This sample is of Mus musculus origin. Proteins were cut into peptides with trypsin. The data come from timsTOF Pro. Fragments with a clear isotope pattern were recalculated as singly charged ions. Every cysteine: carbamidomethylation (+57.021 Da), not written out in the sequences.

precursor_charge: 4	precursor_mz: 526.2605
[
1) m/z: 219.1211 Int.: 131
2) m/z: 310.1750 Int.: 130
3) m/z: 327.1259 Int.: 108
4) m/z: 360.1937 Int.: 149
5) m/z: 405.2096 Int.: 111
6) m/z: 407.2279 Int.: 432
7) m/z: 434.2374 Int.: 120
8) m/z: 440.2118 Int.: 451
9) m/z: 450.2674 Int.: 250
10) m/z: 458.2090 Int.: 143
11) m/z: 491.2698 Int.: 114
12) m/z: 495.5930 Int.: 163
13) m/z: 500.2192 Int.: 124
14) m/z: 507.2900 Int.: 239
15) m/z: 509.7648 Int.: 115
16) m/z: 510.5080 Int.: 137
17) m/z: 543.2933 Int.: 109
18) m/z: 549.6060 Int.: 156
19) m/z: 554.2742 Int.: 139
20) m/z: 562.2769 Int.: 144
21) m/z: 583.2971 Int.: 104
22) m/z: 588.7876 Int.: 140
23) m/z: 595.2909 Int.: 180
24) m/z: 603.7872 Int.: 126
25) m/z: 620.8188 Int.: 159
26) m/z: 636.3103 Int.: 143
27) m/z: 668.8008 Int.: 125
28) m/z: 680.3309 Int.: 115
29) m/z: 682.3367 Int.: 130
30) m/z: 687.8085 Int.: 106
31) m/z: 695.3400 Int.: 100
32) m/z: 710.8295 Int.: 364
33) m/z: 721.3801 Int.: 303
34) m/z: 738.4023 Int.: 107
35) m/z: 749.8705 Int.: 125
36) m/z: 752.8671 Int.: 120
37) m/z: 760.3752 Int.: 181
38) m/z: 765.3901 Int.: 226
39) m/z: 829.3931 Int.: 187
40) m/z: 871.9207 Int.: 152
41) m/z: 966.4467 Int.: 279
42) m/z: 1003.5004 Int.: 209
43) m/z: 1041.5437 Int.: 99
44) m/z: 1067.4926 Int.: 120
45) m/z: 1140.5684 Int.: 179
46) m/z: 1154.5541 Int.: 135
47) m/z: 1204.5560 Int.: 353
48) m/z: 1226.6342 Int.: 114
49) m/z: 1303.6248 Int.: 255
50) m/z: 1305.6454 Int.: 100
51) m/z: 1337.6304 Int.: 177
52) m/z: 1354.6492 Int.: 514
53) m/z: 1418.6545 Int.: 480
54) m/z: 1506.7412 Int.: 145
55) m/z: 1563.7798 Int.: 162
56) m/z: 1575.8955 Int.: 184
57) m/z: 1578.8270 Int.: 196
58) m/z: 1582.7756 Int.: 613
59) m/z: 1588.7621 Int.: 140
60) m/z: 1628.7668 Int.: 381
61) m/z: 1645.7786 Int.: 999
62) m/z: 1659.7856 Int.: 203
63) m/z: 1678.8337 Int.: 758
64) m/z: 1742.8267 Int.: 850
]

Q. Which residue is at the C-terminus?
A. It is lysine (K).

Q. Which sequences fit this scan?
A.
- M[Oxidation]VIPGGIDVHTHFQM[Oxidation]PYK [0.99]

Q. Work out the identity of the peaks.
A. y2 = 310.1750, b3 = 360.1937, y3 = 407.2279, int(PGGID) = 440.2118, b5-CH4SO = 450.2674, b6-CH4SO = 507.2900, y6-CH4SO = 765.3901, y6 = 829.3931, y15²⁺ = 871.9207, y7 = 966.4467, y8-CH4SO = 1003.5004, y8 = 1067.4926, y9 = 1204.5560, y10 = 1303.6248, y11-CH4SO = 1354.6492, y11 = 1418.6545, y13 = 1588.7621, y14-NH3 = 1628.7668, y14 = 1645.7786, y15-CH4SO = 1678.8337, y15 = 1742.8267